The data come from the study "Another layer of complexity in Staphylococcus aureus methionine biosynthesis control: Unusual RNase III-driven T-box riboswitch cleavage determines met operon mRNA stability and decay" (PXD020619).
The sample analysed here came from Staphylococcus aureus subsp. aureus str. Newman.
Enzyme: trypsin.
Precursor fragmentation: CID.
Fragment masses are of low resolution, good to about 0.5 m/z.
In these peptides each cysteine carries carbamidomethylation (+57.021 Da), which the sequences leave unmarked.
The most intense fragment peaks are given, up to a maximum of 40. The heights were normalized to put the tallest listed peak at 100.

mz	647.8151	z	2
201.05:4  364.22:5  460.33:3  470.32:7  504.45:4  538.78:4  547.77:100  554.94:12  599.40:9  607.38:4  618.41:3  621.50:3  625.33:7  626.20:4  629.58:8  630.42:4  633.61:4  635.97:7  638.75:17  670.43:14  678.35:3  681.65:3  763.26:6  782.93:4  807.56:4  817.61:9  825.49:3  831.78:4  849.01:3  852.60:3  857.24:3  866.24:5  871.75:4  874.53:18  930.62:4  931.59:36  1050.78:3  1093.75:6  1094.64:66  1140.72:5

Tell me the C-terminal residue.
It is lysine (K).

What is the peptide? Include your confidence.
SIYGGFAEWEK[Label:13C(6)15N(2)]
Confidence: confident

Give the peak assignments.
y3 +WEK[Label:13C(6)15N(2)]: 470.32
y4 +E: 599.40
y5 +A: 670.43
y6 +F: 817.61
y7 +G: 874.53
y8 +G: 931.59
y9 +Y: 1094.64
y9(2+): 547.77
b3 +SIY: 364.22
b6 +GGF: 625.33
b8 +AE: 825.49
b10 +WE: 1140.72
b5-H2O: 460.33
b6-H2O: 607.38
b7-H2O: 678.35
b8-H2O: 807.56
p-H2O(2+): 638.75
b6+i: 626.20